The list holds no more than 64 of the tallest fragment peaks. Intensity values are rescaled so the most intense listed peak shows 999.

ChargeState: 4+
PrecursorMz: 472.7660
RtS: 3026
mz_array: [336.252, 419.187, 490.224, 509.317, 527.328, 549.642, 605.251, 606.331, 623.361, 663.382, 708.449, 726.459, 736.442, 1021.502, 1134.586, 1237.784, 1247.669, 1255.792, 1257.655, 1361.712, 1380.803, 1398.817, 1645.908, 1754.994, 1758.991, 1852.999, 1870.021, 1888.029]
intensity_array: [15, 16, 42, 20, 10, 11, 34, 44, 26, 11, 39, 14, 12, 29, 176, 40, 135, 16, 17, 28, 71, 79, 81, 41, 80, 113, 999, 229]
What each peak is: 419.187 [y3], 490.224 [y4], 605.251 [y5], 1021.502 [y8], 1134.586 [y9], 1247.669 [y10], 1361.712 [y11], 1645.908 [y13], 1758.991 [y14], 527.328 [b4], 1398.817 [b11], 1754.994 [b14], 509.317 [b4-H2O], 623.361 [b5-H2O], 736.442 [b6-H2O], 1380.803 [b11-H2O], 1888.029 [prec]
Call: EIRKNILRFLDAERD, 99%
Elemental formula: C82H138N26O25 | Monoisotopic mass: 1887.0326 Da | Explained intensity: 46% | Bonds covered: 10 of 14 | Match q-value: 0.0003 | Protein match: CMP-N-acetylneuraminate-poly-alpha-2,8-sialyltransferase (ST8SIA4, Q6ZXC9) | Residues: 80-94 | Measured neutral mass: 1887.035 Da | Order not fixed by the main ion series: R3-K4, R8-L10, E13-R14

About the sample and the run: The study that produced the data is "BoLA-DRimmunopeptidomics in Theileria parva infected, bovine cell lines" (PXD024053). The biological source of the sample is Bos taurus. The workflow contained no protease digestion step.